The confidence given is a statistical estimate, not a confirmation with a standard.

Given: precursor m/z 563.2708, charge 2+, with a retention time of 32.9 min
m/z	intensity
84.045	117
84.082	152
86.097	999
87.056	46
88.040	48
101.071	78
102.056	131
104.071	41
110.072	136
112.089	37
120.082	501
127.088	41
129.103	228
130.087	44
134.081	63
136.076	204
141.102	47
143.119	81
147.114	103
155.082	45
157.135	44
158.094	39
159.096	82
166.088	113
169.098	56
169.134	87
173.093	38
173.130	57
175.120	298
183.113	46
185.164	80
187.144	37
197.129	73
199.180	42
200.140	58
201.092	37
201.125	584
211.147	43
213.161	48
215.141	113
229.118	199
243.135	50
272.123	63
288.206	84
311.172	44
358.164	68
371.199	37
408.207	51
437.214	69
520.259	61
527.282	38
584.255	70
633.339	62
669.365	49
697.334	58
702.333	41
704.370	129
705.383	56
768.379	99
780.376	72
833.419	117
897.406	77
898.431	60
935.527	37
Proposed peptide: DLEALM(+15.99)FDR [99%]
Formula: C48H76N12O17S | Mass error: +8.7 ppm | Bond coverage: 6 of 8 | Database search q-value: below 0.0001 | Source protein: Phosphoglucomutase-1 (PGM1, P36871) | Precursor neutral mass: 1124.527 Da | Order taken from the database: D1-L2, F7-D8
Fragment annotation: 86.097 is L/I immonium, 201.125 is a2, 120.082 is F immonium, 175.120 is y1, 229.118 is b2, 102.056 is E immonium, 704.370 is y6-64, 833.419 is y7-64, 84.045 is E-18 immonium, 215.141 is internal LE-28, 768.379 is y6, 897.406 is y7, 584.255 is y4, 437.214 is y3, 358.164 is b3, 633.339 is y5-64, 697.334 is y5, 243.135 is internal LE, 88.040 is a1, 158.094 is y1-17

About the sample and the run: Sample: Homo sapiens. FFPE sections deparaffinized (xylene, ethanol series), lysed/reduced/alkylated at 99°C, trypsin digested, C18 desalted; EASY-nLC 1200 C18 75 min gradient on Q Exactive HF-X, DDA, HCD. Sample details: material: kidney biopsy, formalin-fixed paraffin-embedded; clinical group: focal segmental glomerulosclerosis (children). Digestion: trypsin. Fragment ions were generated by HCD.